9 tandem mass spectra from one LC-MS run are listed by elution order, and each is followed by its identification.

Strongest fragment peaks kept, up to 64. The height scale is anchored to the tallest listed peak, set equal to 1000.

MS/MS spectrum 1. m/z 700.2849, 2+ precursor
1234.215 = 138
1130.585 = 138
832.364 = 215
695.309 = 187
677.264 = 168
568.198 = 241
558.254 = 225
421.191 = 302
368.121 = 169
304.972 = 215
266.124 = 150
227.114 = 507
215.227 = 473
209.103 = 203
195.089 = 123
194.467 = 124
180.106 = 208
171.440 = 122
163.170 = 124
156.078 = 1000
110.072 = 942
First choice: AEDHDHHHGHAH
Match probability: 99%
Explained peaks: 110.072 = H immonium, 156.078 = y1, 195.089 = internal-HG, 209.103 = y2-H2O, 227.114 = y2, 266.124 = internal-GHA, 368.121 = internal-DHD, 421.191 = y4, 558.254 = y5, 568.198 = b5, 695.309 = y6, 832.364 = y7

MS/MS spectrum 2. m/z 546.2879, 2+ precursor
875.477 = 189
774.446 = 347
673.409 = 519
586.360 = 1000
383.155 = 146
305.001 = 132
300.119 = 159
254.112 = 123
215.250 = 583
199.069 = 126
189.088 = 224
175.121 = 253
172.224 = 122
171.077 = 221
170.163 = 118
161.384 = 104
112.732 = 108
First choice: ESTTSPSVKR
Match probability: 90%
Explained peaks: 175.121 = y1, 189.088 = a2, 199.069 = b2-H2O, 300.119 = b3-H2O, 586.360 = y5, 673.409 = y6, 774.446 = y7

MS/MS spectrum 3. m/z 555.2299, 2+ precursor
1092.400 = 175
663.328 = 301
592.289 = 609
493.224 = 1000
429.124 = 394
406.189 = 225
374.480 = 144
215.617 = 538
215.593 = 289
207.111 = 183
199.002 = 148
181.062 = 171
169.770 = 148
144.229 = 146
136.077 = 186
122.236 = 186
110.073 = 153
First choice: ESDDAVSAC[Carbamidomethyl]R
Match probability: 90%
Explained peaks: 406.189 = y3, 429.124 = b4-H2O, 493.224 = y4, 592.289 = y5, 663.328 = y6

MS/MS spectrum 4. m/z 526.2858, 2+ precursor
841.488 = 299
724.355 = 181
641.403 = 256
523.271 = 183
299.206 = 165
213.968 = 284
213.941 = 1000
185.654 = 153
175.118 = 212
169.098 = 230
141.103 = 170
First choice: LTLNSPHNR
Match probability: 90%
Explained peaks: 175.118 = y1, 523.271 = y4, 724.355 = y6

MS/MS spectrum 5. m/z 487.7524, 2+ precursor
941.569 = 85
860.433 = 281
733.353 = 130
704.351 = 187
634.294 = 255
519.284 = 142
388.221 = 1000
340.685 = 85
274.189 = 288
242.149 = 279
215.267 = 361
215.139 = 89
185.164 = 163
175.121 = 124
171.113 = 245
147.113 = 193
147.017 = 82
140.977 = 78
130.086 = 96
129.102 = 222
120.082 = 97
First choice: AGLVMDPGSK
Match probability: 90%
Explained peaks: 129.102 = y1-H2O, 130.086 = y1-NH3, 147.113 = y1, 171.113 = internal-GL, 242.149 = b3, 388.221 = y4, 634.294 = y6, 733.353 = y7

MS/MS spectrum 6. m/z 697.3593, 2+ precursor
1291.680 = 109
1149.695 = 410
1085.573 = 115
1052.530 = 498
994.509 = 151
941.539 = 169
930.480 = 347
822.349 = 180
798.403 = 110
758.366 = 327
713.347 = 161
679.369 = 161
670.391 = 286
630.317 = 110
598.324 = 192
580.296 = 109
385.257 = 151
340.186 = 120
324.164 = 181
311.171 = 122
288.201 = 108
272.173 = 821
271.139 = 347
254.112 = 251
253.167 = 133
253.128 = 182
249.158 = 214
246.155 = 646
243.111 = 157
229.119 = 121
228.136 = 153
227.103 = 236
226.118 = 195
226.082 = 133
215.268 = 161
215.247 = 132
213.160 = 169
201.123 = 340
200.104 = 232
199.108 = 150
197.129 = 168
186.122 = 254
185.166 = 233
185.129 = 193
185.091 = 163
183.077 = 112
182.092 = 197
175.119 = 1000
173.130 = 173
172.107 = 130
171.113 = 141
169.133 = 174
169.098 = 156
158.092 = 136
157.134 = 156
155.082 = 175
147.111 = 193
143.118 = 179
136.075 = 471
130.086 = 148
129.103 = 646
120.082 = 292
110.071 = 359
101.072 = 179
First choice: QAAAPELFQQYK
Match probability: 90%
Explained peaks: 101.072 = a1, 120.082 = F immonium, 129.103 = y1-H2O, 130.086 = y1-NH3, 136.075 = Y immonium, 147.111 = y1, 172.107 = a2, 182.092 = b2-H2O, 183.077 = b2-NH3, 200.104 = b2, 253.128 = b3-H2O, 254.112 = b3-NH3, 271.139 = b3, 311.171 = internal-AAAP, 324.164 = b4-H2O, 340.186 = internal-PEL, 1052.530 = y8

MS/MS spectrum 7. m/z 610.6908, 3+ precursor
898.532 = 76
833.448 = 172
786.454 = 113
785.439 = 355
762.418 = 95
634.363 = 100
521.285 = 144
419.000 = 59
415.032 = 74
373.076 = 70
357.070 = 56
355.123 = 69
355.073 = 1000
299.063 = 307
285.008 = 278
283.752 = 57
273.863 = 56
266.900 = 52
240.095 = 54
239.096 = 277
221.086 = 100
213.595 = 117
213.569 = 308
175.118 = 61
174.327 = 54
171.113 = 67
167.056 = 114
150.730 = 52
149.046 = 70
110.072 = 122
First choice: HNVLGLQAVLPTGEIIR
Match probability: 90%
Explained peaks: 110.072 = H immonium, 175.118 = y1, 521.285 = b5, 634.363 = b6, 762.418 = b7, 785.439 = y7, 833.448 = b8, 898.532 = y8

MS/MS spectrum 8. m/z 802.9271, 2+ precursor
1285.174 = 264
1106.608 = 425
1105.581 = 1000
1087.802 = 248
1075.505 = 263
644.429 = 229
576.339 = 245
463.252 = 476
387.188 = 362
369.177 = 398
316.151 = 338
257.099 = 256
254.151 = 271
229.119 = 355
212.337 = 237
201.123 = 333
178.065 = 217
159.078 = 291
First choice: ASIDLGSGSIQLTQSK
Match probability: 90%
Explained peaks: 159.078 = b2, 201.123 = internal-SI, 229.119 = internal-ID, 254.151 = b3-H2O, 316.151 = internal-SID, 369.177 = b4-H2O, 387.188 = b4, 463.252 = y4, 576.339 = y5, 1105.581 = y11

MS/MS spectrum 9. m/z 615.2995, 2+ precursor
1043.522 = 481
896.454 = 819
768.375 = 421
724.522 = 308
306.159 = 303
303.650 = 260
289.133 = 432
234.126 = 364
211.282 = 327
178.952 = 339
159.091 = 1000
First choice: WFQLYMWR
Match probability: 90%
Explained peaks: 159.091 = W immonium, 306.159 = a2, 768.375 = y5, 896.454 = y6, 1043.522 = y7

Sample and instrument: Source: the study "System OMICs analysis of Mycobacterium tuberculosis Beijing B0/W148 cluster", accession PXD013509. The sample under study is from Mycobacterium tuberculosis. Sample details: material: cells; medium: Middlebrook 7H9 with OADC; extract: whole-cell lysate, in-gel trypsin digest. Digested with trypsin. Run on Q Exactive.